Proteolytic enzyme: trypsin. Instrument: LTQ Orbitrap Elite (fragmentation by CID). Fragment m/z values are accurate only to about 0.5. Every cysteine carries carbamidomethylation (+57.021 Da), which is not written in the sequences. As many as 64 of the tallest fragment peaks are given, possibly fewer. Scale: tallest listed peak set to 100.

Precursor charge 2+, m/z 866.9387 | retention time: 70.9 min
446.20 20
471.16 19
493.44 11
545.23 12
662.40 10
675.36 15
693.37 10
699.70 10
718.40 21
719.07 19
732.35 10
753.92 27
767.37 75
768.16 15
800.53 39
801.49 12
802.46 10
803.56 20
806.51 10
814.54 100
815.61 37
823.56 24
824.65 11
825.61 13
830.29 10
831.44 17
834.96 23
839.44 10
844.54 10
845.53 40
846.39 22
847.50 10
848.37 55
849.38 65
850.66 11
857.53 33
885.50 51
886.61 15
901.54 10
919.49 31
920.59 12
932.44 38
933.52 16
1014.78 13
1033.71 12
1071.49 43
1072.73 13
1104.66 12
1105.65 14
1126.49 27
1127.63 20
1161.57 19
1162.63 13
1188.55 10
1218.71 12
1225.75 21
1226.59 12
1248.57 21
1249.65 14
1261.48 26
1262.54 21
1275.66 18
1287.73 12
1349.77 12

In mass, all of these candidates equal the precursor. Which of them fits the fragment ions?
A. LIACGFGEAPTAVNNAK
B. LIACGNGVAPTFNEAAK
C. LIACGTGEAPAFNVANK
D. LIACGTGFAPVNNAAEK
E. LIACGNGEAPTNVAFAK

Select A (LIACGFGEAPTAVNNAK). Matched b and y ions stand at 16 for A, 5 for B, 7 for C, 4 for D and 8 for E.

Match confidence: 0.99
Identified fragments: 814.54: y8, 848.37: b8, 885.50: y9, 1071.49: y11, 815.61: y8 13C, 857.53: parent-H2O^2, 919.49: b9, 753.92: y15^2, 718.40: y14^2, 446.20: y4, 1275.66: y13, 886.61: y9 13C, 920.59: b9 13C, 545.23: y5, 1287.73: b13, 1218.71: y12, 662.40: b6, 830.29: b8-H2O, 1188.55: b12